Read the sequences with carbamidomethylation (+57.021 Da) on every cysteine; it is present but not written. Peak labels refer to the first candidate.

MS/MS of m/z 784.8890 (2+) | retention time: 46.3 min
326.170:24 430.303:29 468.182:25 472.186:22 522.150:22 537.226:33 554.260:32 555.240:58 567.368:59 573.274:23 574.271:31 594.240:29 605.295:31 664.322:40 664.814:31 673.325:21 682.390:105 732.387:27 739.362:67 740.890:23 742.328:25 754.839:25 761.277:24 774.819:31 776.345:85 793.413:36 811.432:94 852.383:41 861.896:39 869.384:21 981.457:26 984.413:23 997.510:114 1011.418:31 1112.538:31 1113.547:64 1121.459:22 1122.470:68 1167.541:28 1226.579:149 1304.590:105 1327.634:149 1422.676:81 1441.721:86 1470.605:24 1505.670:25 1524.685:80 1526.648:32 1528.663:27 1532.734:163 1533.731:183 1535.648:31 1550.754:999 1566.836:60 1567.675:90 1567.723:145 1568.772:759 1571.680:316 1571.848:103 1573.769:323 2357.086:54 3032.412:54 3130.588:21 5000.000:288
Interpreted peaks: 326.170: b3-17; 430.303: y4; 554.260: b5-18; 555.240: b5-17; 567.368: y5; 664.322: y11^2; 682.390: y6; 793.413: y7-18; 811.432: y7; 869.384: b7-18; 984.413: b8-18; 997.510: y8; 1112.538: y9; 1121.459: b9-18; 1226.579: y10; 1327.634: y11; 1422.676: b12; 1568.772: prec
Peptide: QLTNDWEDHLAVK
Estimated probability: 99%
Modifications: none | Theoretical neutral mass: 1567.7631 Da | Precursor error: +0.2 ppm | Backbone bonds with an ion: 9 of 12

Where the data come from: Organism(s): Adineta vaga. The sample: material: whole animal soluble protein extract. Cleavage enzyme: trypsin. Mass spectrometer used: timsTOF Pro.